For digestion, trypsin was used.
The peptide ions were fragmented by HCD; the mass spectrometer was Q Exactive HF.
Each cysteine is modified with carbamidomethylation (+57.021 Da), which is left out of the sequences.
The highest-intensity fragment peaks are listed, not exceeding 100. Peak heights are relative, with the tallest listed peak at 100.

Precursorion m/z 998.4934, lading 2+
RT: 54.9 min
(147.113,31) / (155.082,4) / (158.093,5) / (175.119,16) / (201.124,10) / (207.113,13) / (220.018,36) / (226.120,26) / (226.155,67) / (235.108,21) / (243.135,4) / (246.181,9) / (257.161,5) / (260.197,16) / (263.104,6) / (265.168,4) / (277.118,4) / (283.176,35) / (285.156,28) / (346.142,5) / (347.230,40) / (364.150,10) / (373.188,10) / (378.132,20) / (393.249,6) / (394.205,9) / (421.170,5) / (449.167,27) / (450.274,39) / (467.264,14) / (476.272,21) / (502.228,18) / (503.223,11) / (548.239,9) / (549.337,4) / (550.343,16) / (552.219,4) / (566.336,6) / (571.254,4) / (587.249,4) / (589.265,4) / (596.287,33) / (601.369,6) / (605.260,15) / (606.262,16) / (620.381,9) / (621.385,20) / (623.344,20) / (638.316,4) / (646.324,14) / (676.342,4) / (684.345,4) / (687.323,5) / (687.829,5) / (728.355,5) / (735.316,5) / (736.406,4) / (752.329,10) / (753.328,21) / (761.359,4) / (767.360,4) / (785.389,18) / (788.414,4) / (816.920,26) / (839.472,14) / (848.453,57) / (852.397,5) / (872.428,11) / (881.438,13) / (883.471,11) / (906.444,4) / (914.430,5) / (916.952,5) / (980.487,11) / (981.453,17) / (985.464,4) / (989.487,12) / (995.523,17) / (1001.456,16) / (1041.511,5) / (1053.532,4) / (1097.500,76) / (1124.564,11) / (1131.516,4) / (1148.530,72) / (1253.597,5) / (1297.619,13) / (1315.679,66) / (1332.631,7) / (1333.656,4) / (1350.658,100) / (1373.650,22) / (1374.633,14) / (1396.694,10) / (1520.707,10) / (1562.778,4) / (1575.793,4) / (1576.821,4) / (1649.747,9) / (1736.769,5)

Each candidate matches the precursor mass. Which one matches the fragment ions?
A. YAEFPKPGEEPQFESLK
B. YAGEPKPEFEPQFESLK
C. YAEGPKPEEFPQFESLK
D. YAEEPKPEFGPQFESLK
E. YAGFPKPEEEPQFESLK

Pick C, YAEGPKPEEFPQFESLK. The counts of b and y ions that match are 17 for A, 23 for B, 27 for C, 17 for D and 16 for E.

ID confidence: confident
Peaks accounted for: y1 at 147.113, int GP at 155.082, int SL at 201.124, a2 at 207.113, int PQ at 226.120, int PK at 226.155, b2 at 235.108, y2 at 260.197, int EF at 277.118, int GPK at 283.176, b3-H2O at 346.142, y3 at 347.230, b3 at 364.150, int FPQ at 373.188, b4 at 421.170, y4 at 476.272, int EFPQ at 502.228, int PQFES at 589.265, y5 at 623.344, b6 at 646.324, b12^2 at 687.323, b12^2 13C at 687.829, y13^2 at 788.414, y14^2 at 816.920, y7 at 848.453, b8 at 872.428, y15^2 at 881.438, y16^2 at 916.952, prec-H2O^2 at 989.487, y8 at 995.523, b9 at 1001.456, y9 at 1124.564, b10-NH3 at 1131.516, b10 at 1148.530, y10 at 1253.597, y11-H2O at 1332.631, y11 at 1350.658, b12 at 1373.650, b13 at 1520.707, y13 at 1575.793, b14 at 1649.747, b15 at 1736.769